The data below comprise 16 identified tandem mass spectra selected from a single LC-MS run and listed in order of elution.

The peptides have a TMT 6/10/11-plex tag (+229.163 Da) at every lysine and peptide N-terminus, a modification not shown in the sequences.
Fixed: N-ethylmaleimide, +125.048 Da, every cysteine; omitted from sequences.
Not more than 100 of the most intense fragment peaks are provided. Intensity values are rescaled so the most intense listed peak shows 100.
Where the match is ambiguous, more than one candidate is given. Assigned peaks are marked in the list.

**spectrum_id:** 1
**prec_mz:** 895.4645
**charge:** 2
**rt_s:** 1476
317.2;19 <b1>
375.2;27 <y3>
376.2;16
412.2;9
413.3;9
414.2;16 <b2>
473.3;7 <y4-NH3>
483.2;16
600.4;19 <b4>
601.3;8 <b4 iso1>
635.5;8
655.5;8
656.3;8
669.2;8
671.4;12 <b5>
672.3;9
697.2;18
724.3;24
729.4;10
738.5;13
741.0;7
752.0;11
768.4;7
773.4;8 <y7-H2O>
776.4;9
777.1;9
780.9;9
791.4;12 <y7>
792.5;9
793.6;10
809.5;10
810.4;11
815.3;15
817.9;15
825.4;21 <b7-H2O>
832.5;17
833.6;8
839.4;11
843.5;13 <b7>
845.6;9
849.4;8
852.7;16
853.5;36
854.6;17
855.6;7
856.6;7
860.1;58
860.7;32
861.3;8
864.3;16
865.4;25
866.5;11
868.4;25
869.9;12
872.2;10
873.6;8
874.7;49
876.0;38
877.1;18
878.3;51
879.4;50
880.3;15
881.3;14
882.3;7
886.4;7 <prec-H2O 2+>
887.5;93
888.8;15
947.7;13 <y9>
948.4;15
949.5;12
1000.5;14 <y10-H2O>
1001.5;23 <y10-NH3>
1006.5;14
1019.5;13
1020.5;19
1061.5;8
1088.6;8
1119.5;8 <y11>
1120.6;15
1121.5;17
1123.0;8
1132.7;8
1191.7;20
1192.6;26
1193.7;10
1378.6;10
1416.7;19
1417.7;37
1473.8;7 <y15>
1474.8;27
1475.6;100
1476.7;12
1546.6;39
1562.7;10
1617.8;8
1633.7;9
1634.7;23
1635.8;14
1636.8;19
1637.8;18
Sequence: SPGEATAGVSTLDEAR - fairly confident, 90%
Mods: only the fixed ones
Matched intensity: 13%
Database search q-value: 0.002

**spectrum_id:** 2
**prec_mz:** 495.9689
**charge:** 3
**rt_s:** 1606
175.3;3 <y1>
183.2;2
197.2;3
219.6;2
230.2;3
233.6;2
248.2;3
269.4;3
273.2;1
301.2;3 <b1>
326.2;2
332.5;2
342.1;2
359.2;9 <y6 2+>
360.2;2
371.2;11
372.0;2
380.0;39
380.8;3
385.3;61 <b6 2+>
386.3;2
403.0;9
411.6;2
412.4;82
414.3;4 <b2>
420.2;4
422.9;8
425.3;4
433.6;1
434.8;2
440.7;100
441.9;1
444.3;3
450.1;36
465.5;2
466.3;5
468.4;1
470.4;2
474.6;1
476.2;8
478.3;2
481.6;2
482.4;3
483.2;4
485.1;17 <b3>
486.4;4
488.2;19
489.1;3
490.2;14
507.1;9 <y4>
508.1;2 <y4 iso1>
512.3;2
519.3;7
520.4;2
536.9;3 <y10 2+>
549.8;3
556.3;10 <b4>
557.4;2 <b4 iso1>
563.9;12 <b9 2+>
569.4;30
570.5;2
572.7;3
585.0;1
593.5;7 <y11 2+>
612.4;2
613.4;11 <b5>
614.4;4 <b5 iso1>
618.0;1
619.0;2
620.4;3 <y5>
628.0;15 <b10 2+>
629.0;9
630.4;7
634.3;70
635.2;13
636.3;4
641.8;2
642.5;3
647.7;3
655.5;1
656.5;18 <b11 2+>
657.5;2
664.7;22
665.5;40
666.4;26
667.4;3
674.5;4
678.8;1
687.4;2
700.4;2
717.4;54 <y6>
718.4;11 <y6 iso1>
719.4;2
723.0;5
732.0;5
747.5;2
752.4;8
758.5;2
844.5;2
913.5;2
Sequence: ALAAGRPLFQGR - confident, 99%
Mods: only the fixed ones
Matched intensity: 27%
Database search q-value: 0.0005

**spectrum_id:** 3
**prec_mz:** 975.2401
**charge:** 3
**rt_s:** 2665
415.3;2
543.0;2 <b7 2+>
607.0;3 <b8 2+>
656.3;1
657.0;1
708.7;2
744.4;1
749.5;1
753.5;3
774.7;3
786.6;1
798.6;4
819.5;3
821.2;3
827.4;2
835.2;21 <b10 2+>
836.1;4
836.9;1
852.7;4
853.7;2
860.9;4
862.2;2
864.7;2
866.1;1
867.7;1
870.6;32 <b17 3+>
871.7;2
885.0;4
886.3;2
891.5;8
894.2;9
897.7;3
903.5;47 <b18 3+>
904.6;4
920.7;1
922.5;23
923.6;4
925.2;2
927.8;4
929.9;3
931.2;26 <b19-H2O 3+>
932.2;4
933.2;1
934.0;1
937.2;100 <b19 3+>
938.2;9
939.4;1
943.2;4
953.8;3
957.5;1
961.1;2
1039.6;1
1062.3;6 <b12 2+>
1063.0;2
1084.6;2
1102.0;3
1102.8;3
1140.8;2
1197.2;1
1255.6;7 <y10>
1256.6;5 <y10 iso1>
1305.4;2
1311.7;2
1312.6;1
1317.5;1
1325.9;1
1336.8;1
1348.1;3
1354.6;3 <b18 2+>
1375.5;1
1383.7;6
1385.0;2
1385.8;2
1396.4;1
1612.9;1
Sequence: HDYVLNIQVKPKPTASEVTP - fairly confident, 90%
Mods: only the fixed ones
Matched intensity: 58%
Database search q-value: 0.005

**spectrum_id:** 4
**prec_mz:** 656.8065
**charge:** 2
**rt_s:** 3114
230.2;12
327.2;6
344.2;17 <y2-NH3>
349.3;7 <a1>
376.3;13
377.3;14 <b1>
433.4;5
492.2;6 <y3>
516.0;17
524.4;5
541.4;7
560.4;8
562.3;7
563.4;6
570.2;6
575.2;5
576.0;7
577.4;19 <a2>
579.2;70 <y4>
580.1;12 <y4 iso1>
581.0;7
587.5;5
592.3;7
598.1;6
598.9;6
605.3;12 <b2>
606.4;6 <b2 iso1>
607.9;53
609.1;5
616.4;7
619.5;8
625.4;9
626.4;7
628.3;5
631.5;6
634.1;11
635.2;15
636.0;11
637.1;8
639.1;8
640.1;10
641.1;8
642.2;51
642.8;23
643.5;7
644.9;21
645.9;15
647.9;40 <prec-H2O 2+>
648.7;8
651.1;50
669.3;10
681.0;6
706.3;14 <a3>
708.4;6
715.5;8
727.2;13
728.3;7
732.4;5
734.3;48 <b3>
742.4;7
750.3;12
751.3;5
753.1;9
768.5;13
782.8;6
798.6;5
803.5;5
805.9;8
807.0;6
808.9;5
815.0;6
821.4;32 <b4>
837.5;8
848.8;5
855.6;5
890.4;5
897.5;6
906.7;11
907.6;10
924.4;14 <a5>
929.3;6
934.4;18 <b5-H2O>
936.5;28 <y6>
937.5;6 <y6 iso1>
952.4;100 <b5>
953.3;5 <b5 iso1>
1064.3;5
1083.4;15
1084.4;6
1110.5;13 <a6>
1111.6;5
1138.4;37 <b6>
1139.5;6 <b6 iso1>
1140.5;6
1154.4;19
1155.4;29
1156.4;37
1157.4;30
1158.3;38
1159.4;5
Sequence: FCESMWR - confident, 99%
Mods: only the fixed ones
Matched intensity: 38%
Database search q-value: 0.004

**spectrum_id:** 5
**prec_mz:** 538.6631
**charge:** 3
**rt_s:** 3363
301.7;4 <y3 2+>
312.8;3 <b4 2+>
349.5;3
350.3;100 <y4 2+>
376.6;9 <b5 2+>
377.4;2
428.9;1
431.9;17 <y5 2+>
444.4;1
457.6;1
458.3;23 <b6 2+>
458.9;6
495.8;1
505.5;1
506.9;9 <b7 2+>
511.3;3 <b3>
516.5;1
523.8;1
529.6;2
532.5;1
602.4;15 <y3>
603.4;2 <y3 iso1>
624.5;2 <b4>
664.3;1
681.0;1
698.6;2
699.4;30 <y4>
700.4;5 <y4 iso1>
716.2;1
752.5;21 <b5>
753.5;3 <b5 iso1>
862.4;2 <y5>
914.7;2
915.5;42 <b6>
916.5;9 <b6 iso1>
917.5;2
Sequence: IPALQYPPEK - confident, 99%
Mods: only the fixed ones
Matched intensity: 91%
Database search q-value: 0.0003

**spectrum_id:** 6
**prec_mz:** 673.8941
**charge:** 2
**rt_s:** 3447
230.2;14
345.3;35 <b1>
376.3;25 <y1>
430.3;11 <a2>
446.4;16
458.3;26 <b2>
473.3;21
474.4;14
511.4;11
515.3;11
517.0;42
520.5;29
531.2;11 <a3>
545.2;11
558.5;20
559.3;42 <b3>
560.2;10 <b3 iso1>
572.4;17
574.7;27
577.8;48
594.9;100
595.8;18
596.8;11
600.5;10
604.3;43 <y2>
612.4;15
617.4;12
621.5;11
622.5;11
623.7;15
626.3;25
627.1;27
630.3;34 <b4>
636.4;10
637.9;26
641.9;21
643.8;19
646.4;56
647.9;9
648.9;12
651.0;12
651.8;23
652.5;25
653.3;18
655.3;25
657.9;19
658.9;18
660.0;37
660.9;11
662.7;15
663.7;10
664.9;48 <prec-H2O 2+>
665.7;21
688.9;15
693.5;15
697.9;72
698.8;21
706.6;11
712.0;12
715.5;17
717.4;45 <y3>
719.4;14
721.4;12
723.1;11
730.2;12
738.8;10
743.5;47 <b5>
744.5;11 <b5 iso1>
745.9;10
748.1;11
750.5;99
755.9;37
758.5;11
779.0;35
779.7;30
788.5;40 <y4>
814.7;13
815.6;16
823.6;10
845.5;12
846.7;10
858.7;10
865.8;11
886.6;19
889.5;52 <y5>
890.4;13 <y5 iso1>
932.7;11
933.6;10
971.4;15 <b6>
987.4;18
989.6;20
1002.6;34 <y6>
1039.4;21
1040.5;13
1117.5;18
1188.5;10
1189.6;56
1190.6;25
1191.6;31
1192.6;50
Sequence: DLTALCK - confident, 99%
Mods: only the fixed ones
Matched intensity: 23%
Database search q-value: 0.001

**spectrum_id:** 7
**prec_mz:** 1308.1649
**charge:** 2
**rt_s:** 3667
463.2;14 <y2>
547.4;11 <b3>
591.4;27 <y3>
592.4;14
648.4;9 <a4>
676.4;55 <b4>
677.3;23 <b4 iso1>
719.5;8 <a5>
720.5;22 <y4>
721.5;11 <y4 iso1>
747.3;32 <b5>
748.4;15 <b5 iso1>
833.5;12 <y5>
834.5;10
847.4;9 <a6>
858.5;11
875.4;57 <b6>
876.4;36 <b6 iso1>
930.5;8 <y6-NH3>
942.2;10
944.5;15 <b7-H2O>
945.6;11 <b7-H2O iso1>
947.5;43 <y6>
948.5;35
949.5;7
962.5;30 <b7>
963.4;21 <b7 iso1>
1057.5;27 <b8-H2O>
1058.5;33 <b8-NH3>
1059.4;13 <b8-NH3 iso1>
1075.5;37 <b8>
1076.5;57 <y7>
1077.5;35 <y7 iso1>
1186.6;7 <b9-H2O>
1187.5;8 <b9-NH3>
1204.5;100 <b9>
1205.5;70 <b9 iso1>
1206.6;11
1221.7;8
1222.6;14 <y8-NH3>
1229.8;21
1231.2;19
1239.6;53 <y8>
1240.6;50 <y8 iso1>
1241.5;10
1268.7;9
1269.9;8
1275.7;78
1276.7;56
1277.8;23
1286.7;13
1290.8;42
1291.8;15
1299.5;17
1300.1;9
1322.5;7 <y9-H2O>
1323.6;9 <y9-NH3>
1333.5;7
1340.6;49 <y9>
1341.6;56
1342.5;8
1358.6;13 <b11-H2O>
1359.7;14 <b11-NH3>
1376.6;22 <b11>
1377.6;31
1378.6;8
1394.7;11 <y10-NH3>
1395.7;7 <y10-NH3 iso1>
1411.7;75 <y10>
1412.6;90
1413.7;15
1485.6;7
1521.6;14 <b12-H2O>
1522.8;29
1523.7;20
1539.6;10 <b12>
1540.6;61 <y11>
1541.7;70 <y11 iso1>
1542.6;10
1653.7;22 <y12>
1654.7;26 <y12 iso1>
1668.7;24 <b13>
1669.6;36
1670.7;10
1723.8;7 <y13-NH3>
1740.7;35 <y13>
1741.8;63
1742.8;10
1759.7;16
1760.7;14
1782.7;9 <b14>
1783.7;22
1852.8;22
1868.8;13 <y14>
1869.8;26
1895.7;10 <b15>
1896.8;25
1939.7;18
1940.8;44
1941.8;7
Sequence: ESTEAQSLEATYENLEQSK - confident, 99%
Mods: only the fixed ones
Matched intensity: 59%
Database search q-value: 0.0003

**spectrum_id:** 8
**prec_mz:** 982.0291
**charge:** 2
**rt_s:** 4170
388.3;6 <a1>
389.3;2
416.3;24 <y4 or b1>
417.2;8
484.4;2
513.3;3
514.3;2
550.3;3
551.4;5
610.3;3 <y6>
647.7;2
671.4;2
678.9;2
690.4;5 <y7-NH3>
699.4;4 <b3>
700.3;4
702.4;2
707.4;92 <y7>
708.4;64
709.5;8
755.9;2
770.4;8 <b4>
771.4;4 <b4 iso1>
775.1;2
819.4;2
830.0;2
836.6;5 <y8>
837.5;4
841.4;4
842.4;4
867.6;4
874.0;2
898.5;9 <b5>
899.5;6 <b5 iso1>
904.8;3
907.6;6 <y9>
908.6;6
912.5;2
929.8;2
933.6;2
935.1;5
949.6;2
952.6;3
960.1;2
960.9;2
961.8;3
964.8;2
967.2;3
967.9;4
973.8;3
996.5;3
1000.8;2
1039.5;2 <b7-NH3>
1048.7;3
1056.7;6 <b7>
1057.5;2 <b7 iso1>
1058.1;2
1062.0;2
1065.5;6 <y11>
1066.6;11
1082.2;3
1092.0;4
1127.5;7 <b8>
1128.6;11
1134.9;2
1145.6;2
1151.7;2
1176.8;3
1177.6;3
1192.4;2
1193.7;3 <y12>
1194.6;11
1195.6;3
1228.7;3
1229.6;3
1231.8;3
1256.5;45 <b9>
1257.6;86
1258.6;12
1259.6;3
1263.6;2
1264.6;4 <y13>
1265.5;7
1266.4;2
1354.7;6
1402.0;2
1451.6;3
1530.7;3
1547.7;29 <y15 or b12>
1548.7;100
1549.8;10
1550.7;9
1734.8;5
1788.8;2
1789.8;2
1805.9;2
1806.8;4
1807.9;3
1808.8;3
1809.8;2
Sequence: WPWAQSAAEPPPAGLR - confident, 99%
Mods: only the fixed ones
Matched intensity: 34%
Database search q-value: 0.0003

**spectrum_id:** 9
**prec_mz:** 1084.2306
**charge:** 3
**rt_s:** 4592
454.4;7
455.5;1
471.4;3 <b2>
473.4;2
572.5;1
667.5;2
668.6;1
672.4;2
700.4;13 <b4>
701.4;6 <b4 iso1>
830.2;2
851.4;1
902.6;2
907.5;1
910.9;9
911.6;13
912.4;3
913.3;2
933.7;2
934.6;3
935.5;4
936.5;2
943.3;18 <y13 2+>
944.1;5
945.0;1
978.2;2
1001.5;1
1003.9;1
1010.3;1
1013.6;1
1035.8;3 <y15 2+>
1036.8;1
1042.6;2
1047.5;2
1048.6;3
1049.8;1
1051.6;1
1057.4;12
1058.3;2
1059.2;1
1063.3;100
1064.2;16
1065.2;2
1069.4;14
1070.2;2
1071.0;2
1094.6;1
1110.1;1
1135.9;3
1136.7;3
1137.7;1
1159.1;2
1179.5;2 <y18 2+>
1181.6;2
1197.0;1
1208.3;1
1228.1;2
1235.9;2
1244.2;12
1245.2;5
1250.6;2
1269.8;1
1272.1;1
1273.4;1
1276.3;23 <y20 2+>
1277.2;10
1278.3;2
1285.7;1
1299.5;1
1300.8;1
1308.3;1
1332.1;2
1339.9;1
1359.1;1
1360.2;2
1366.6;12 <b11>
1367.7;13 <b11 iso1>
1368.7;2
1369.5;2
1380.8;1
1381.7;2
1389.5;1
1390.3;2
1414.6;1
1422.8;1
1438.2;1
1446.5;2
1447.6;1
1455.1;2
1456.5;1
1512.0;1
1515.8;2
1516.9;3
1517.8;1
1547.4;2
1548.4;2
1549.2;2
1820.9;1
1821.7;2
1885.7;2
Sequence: LQTQPPSLSGQPPM(ox)YSGTLDCFRK - confident, 99%
Mods: oxidation on M14
Matched intensity: 22%
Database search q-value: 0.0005

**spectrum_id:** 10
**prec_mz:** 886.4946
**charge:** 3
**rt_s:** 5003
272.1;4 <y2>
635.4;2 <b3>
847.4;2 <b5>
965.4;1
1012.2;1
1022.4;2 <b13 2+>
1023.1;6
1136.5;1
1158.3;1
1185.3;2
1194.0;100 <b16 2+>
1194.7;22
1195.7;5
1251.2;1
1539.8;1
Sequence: LYEPDQLQELKIDNLDPR - fairly confident, 90%
Mods: only the fixed ones
Matched intensity: 72%
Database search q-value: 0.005

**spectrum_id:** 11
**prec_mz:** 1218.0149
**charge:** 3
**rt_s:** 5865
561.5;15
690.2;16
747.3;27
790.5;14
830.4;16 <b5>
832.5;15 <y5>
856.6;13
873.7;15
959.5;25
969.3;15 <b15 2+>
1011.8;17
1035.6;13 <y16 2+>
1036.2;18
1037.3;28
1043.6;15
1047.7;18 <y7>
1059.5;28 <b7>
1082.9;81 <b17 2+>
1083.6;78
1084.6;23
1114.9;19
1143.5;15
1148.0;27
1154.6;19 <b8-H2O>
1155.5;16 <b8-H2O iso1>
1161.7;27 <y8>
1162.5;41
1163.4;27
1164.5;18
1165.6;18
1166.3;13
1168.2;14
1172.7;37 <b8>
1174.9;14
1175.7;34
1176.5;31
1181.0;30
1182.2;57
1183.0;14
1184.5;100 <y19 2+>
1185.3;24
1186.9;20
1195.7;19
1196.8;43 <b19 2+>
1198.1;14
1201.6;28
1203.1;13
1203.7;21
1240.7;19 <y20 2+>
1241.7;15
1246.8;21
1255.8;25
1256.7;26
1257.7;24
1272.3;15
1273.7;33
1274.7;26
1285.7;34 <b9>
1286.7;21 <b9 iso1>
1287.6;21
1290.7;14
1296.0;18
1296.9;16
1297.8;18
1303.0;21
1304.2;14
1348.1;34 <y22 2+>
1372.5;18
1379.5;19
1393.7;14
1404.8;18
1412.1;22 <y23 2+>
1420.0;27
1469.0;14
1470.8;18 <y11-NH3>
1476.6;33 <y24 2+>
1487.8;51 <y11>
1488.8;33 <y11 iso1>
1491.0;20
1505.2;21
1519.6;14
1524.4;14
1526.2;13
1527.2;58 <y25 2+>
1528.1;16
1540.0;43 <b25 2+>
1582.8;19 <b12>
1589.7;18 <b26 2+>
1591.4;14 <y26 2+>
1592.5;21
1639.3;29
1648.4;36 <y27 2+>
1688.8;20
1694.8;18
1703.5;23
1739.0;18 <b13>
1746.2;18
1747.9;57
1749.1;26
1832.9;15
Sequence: QLETEQTILPSLRPTIDINVNSQEEVVK - confident, 99%
Mods: only the fixed ones
Matched intensity: 37%
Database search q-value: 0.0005

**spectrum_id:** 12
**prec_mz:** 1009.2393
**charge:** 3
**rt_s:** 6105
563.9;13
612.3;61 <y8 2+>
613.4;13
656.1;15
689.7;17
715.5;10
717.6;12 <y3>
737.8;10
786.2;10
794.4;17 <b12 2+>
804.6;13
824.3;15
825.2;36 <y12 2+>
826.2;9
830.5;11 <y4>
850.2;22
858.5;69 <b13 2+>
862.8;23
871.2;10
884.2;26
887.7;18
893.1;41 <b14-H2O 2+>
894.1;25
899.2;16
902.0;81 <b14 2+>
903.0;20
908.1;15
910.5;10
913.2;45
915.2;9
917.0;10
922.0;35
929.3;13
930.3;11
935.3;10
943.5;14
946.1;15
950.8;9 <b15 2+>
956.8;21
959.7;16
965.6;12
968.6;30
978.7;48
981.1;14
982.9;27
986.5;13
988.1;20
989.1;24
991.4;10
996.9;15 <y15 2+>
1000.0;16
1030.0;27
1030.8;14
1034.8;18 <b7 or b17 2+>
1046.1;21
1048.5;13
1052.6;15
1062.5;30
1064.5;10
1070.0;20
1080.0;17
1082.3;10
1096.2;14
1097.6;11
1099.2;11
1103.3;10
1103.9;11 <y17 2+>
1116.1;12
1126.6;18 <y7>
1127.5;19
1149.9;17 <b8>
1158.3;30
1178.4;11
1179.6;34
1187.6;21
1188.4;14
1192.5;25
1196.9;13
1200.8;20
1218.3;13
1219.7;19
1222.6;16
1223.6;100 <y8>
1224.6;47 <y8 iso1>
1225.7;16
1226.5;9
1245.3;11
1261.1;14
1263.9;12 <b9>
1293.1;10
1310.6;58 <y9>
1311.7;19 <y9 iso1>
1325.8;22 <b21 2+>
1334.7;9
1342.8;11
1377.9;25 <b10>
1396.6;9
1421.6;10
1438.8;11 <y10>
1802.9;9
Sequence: HLQVITLDNNPLQSPPAQICIK - confident, 99%
Mods: only the fixed ones
Matched intensity: 35%
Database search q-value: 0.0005

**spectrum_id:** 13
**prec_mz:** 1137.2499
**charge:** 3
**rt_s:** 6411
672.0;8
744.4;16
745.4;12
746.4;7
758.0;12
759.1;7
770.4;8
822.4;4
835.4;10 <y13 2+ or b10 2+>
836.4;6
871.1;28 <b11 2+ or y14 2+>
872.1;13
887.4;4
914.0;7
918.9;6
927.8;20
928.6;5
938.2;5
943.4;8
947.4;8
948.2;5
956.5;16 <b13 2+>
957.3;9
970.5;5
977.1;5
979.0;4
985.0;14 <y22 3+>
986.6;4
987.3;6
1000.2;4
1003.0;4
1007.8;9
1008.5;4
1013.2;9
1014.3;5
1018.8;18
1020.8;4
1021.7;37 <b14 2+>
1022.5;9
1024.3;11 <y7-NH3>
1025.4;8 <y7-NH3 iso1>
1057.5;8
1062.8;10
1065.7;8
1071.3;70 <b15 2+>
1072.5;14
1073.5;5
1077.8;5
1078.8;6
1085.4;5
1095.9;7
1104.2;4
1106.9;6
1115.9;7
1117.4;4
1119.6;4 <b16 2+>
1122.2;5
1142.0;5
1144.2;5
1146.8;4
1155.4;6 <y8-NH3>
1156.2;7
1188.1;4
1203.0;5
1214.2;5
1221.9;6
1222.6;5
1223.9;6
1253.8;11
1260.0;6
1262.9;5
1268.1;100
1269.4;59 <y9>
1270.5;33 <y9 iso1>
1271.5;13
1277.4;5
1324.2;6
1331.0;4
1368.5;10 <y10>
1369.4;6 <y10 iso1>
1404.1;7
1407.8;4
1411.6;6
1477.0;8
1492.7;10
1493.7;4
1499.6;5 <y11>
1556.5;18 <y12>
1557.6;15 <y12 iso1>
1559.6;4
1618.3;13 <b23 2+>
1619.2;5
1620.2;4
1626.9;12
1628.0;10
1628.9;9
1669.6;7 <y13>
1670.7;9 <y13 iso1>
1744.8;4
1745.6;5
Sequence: LDREEIKPVMALGMVPMCSYQMER - confident, 99%
Mods: only the fixed ones
Matched intensity: 37%
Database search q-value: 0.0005

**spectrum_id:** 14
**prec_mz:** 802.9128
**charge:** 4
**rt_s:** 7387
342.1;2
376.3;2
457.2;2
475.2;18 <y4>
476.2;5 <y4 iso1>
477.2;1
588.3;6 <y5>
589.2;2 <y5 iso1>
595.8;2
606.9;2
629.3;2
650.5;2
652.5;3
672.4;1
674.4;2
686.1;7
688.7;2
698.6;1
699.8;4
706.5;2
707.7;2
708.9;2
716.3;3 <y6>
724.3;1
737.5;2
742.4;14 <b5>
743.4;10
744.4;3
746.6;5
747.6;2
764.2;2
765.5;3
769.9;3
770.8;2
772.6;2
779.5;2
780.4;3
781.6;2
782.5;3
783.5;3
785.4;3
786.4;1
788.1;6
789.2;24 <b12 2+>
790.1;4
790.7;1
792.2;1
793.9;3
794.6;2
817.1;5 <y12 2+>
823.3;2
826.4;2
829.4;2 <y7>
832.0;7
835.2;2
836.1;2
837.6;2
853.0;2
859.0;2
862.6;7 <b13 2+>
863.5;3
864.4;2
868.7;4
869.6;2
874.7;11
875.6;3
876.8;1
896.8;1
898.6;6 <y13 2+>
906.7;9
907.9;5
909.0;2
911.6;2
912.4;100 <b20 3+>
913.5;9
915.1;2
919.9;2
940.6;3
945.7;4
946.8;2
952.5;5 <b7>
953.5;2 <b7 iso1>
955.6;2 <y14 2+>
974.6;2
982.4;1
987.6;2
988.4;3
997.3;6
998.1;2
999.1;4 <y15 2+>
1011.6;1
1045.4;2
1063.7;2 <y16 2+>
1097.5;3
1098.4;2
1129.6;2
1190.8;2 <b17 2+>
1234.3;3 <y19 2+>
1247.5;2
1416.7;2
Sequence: EVNGLPIMESNYFDPSKIQLPEDD - confident, 99%
Mods: only the fixed ones
Matched intensity: 49%
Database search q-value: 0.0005

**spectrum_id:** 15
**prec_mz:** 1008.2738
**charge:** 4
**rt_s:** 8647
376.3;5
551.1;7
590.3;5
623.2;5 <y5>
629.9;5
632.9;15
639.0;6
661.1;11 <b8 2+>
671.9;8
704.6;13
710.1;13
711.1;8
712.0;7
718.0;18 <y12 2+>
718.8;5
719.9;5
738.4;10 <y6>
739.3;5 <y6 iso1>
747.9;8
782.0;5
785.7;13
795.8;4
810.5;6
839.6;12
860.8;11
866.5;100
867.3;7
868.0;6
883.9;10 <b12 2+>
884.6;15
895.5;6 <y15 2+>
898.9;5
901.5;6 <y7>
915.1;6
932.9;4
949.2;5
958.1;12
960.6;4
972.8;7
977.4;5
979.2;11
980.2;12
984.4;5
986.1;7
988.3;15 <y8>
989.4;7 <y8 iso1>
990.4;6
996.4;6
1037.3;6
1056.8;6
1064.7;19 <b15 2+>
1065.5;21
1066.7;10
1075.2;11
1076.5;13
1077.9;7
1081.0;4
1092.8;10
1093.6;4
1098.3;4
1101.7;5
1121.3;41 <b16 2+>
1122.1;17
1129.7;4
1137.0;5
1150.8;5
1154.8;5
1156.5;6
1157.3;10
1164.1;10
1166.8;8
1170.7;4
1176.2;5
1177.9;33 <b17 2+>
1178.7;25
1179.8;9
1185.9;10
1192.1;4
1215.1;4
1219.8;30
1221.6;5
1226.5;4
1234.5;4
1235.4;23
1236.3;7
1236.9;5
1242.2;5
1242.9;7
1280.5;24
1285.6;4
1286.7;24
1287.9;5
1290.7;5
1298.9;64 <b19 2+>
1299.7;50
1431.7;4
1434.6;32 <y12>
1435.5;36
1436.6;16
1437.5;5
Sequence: EKGTLLYGTPTM(ox)FVDILNQPDFSSYDFTSIR - confident, 99%
Mods: oxidation on M12
Matched intensity: 24%
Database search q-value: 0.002

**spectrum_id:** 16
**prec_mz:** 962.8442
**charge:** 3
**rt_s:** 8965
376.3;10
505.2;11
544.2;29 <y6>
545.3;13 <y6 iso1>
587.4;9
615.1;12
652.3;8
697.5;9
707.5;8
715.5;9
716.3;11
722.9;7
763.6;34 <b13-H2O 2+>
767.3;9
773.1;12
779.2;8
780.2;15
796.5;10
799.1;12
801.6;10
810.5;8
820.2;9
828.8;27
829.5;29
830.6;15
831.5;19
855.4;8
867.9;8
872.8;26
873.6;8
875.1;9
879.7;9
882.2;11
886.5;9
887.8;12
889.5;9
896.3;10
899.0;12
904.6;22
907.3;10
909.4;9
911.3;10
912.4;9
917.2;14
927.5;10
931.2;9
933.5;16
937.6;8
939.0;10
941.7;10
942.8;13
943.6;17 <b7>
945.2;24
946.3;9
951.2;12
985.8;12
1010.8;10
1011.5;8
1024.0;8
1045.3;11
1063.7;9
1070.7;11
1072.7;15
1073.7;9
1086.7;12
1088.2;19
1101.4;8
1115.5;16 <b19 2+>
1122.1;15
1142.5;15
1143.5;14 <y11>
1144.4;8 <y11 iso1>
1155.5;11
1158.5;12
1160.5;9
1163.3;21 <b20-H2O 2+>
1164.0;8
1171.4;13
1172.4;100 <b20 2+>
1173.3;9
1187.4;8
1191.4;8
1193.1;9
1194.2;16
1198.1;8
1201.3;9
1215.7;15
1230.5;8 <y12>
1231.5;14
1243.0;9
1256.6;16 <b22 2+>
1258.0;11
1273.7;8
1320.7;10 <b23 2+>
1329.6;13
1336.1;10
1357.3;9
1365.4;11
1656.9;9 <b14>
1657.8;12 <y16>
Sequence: VSITELAQASNSLISWGQDLPAQASA - fairly confident, 90%
Mods: only the fixed ones
Matched intensity: 24%
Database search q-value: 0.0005

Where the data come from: Taxonomy: Mus musculus. Digestion: trypsin. Tandem mass spectra were obtained on LTQ Orbitrap Velos by means of CID fragmentation. Fragments were measured at unit resolution, so match them within 0.5 m/z.